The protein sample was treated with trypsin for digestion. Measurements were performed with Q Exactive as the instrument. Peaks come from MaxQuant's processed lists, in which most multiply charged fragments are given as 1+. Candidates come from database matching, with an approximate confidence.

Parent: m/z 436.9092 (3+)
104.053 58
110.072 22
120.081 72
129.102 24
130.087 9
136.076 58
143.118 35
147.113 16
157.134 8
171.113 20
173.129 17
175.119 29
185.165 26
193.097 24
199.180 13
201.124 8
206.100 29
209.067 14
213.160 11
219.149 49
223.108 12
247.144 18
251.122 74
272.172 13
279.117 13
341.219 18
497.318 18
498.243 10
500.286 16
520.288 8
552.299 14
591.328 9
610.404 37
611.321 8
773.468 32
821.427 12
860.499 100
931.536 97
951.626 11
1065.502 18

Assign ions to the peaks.
147.113 y1 +K, 341.219 y3 +PP, 171.113 y3++, 497.318 y4 +R, 610.404 y5 +I, 773.468 y6 +Y, 860.499 y7 +S, 931.536 y8 +A, 279.117 b2 +MF, 129.102 y1-H2O, 130.087 y1-NH3, 251.122 a2, 219.149 int(FV-CO), 247.144 int(FV), 520.288 int(SYIR), 104.053 M immonium, 120.081 F immonium, 136.076 Y immonium

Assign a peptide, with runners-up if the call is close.
MFVASYIRPPK
Assignment confidence: 0.99

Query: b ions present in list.
b2.